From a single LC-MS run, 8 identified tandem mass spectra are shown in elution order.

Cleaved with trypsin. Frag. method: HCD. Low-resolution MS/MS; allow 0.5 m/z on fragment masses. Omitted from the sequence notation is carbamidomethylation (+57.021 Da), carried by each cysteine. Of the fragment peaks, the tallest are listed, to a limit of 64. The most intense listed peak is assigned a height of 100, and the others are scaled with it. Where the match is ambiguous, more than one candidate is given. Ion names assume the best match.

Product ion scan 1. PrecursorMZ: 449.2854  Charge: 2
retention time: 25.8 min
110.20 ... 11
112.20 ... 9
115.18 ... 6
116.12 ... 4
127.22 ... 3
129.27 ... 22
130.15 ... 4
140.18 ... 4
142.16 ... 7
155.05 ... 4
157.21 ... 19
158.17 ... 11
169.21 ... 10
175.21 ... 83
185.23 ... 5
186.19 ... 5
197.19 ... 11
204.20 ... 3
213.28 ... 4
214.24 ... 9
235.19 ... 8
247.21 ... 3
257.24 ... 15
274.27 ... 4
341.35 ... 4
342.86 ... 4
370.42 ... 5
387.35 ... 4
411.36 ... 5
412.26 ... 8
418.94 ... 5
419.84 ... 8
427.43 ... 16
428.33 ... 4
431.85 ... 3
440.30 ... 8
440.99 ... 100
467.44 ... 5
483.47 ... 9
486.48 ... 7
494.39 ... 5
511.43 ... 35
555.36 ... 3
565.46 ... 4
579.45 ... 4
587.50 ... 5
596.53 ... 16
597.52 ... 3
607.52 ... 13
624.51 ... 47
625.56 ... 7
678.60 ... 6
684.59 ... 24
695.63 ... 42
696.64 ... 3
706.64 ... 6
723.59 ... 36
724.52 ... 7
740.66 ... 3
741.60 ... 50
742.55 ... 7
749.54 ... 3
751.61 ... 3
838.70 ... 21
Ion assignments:
- a1, 129.27
- y1-H2O, 157.21
- y1, 175.21
- a2, 186.19
- b2-NH3, 197.19
- b2, 214.24
- y2-NH3, 257.24
- y2, 274.27
- y6²⁺, 342.86
- y3-NH3, 370.42
- y3, 387.35
- b4, 412.26
- precursor-H2O²⁺, 440.30
- a5, 483.47
- y4, 486.48
- b5-NH3, 494.39
- b5, 511.43
- y5, 587.50
- a6, 596.53
- b6-NH3, 607.52
- b6, 624.51
- b6+i, 625.56
- y6, 684.59
- b7, 723.59
- y7, 741.60
- y7+i, 742.55
Candidate sequences: {"RGPTVLVR": "firm, 99%"}
Formula: C39H72N14O10; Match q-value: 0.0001; Measured neutral mass: 896.556 Da

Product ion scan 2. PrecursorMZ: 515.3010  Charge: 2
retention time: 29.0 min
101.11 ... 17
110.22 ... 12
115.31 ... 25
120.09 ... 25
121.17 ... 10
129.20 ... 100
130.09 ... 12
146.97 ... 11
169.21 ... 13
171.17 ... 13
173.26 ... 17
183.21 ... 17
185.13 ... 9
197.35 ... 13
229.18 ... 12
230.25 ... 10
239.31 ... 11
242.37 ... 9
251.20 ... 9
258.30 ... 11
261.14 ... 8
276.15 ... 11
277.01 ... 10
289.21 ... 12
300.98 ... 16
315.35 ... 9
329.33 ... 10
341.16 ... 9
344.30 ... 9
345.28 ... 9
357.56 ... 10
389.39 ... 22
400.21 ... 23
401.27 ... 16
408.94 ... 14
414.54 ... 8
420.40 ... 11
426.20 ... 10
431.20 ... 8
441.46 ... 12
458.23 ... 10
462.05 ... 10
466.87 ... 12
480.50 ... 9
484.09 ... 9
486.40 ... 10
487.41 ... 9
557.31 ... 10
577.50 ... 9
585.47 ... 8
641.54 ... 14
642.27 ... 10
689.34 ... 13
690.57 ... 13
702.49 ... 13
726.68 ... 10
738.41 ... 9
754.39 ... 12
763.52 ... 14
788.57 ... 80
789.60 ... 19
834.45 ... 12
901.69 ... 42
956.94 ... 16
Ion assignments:
- y1-H2O, 129.20
- b2, 242.37
- y2-H2O, 258.30
- y2, 276.15
- y3, 389.39
- y4-H2O, 486.40
- b6, 641.54
- y6, 689.34
- y7, 788.57
- y7+i, 789.60
- y8, 901.69
Candidate sequences: {"KLVNADIEK": "firm, 99%"}
Formula: C45H80N12O15; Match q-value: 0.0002; Measured neutral mass: 1028.587 Da

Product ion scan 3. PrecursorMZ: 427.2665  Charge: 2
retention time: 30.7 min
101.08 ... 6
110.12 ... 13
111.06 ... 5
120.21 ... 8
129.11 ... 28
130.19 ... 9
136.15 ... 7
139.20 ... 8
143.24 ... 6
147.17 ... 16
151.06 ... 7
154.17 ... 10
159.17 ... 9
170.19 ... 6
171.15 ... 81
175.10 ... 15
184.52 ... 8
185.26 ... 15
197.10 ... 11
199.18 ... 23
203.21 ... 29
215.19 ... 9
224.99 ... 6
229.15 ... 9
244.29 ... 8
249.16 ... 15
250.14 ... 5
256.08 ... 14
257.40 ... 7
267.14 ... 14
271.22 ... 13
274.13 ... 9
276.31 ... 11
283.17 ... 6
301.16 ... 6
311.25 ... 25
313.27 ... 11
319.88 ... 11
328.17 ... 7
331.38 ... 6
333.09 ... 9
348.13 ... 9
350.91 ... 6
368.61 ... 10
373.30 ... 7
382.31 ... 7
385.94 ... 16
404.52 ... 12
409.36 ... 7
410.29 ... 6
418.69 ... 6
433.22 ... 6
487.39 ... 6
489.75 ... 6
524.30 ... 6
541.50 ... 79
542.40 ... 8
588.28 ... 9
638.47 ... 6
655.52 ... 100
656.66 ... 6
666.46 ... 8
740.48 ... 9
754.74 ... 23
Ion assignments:
- a2, 171.15
- y1, 175.10
- b2, 199.18
- y2-NH3, 257.40
- y5²⁺, 271.22
- y2, 274.13
- b3, 313.27
- y3, 373.30
- a4, 382.31
- y5, 541.50
- y5+i, 542.40
- y6-NH3, 638.47
- y6, 655.52
- y6+i, 656.66
- y7, 754.74
Candidate sequences: {"VVNPAVVR": "firm, 99%"}
Formula: C38H68N12O10; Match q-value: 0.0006; Measured neutral mass: 852.518 Da

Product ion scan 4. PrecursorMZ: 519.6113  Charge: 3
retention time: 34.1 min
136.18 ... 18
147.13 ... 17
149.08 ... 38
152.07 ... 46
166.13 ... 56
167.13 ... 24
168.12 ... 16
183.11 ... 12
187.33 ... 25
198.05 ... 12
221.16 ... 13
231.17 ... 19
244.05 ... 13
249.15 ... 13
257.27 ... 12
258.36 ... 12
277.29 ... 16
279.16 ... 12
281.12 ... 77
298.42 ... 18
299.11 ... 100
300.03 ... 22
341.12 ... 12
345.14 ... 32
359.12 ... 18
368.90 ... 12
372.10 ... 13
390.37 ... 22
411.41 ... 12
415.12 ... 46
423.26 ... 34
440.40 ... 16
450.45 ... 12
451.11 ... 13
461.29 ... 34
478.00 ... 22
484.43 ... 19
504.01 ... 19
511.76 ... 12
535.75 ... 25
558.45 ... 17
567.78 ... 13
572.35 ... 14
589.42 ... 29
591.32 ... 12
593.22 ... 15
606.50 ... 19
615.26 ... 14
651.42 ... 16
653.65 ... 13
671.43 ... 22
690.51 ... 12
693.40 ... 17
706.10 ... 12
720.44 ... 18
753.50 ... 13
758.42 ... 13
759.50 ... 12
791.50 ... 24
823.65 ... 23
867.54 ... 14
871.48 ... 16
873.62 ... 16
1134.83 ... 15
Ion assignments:
- y1, 147.13
- b4, 423.26
- b11²⁺, 535.75
- y5, 558.45
- y11²⁺, 567.78
- b6, 591.32
- b14²⁺, 706.10
- b7, 720.44
- b8, 791.50
Candidate sequences: {"HGEVPAEAHAALVQK": "good, 90%"}
Formula: C68H109N21O21; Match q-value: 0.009; Measured neutral mass: 1555.812 Da

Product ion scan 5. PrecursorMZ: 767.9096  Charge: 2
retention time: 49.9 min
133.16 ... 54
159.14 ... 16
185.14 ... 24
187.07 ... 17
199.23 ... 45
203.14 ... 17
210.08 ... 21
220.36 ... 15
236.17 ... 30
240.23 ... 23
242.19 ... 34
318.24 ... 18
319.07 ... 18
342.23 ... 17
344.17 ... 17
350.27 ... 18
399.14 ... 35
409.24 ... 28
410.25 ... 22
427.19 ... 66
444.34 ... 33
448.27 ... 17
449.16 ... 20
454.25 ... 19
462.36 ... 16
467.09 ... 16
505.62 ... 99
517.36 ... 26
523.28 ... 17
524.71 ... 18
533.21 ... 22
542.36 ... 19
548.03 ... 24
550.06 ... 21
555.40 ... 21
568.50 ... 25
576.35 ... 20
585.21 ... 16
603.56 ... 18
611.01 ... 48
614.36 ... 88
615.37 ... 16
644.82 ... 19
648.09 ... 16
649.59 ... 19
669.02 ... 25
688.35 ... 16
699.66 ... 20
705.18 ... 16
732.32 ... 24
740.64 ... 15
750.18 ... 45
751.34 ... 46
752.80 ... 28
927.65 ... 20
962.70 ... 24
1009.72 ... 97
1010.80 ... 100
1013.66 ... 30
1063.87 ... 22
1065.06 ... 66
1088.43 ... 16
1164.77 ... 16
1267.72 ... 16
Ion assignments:
- b4-H2O, 409.24
- b4, 427.19
- y10²⁺, 505.62
- y5, 517.36
- y6, 614.36
- y6+i, 615.37
- y13²⁺, 648.09
- y10, 1009.72
Candidate sequences: {"[Gln->pyro-Glu]-QESVVPAVKPGESPK": "good, 85%", "something unlisted": "speculative, 15%"}
Formula: C68H111N17O23; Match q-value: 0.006; Measured neutral mass: 1533.805 Da

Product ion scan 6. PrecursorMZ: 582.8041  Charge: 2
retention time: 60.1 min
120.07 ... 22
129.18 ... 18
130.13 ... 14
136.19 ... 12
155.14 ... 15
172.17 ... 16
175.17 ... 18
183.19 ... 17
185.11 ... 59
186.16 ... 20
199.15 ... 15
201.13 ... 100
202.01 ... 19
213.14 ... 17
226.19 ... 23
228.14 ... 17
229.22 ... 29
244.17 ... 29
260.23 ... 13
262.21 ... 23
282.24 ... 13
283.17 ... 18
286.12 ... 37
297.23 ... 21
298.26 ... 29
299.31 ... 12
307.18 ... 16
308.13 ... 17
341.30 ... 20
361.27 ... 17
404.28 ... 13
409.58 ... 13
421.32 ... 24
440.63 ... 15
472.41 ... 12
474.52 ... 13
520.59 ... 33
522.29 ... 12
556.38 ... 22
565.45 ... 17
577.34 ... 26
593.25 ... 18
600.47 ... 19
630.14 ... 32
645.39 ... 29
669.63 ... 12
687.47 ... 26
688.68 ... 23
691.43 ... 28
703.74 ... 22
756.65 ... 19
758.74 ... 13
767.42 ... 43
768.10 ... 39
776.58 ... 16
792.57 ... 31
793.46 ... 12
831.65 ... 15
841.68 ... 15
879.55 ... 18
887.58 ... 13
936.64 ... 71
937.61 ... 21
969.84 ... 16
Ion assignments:
- imm. F, 120.07
- y1, 175.17
- a2, 201.13
- b2, 229.22
- b3, 286.12
- y3-NH3, 404.28
- y3, 421.32
- y4, 520.59
- y5, 577.34
- b7, 645.39
- y6, 691.43
- y7, 792.57
- y7+i, 793.46
- y8, 879.55
- y9, 936.64
- y9+i, 937.61
Candidate sequences: {"DLGSTNGVFVR": "firm, 99%"}
Formula: C50H81N15O17; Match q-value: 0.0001; Measured neutral mass: 1163.594 Da

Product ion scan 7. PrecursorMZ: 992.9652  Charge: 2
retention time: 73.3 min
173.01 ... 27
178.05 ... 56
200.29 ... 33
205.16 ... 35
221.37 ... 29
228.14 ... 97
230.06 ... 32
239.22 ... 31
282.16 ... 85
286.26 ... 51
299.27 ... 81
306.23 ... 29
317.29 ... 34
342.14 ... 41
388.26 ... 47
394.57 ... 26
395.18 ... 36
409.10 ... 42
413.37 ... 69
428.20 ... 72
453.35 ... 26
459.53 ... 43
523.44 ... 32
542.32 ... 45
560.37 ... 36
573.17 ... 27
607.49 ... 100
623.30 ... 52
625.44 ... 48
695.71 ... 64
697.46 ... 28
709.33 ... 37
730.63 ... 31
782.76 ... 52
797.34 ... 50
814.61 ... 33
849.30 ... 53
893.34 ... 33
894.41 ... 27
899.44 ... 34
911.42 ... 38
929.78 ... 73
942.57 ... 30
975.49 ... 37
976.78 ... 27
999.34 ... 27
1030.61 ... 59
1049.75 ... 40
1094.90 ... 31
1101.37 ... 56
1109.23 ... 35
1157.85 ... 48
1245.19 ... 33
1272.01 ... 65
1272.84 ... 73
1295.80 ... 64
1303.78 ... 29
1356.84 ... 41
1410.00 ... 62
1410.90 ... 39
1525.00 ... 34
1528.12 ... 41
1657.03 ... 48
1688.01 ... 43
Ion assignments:
- a2, 200.29
- b2, 228.14
- b3-NH3, 282.16
- b3, 299.27
- y3, 395.18
- y5, 607.49
- y9-H2O, 976.78
- y13, 1410.00
- y13+i, 1410.90
Candidate sequences: {"NLAYNDDANGQDSVITFK": "good, 90%"}
Formula: C85H129N23O32; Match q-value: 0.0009; Measured neutral mass: 1983.916 Da

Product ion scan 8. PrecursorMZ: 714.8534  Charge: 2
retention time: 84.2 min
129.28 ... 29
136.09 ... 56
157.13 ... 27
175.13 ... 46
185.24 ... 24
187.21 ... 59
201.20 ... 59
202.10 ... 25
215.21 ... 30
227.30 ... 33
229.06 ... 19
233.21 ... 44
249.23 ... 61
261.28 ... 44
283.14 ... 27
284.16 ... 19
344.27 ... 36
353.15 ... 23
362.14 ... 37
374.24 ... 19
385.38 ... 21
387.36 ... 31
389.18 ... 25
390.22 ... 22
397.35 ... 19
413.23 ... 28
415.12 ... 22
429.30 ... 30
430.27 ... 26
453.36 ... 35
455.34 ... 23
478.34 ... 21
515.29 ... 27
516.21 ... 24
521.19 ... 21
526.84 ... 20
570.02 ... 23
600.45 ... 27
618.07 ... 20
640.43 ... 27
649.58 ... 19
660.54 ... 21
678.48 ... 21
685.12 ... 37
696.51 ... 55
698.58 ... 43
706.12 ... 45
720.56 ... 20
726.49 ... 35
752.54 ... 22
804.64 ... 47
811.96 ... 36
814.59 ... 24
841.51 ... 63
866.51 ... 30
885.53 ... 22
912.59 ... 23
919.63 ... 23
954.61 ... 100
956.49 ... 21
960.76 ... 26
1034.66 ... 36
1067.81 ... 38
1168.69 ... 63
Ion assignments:
- imm. Y, 136.09
- y1, 175.13
- a2, 233.21
- b2, 261.28
- b3-H2O, 344.27
- y3, 453.36
- y11-H2O²⁺, 649.58
- precursor-H2O²⁺, 706.12
- y6, 726.49
- y7, 841.51
- y8, 954.61
- y9, 1067.81
- y10, 1168.69
Candidate sequences: {"LFTIIDSADYDR": "firm, 99%"}
Formula: C64H97N15O22; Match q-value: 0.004; Measured neutral mass: 1427.692 Da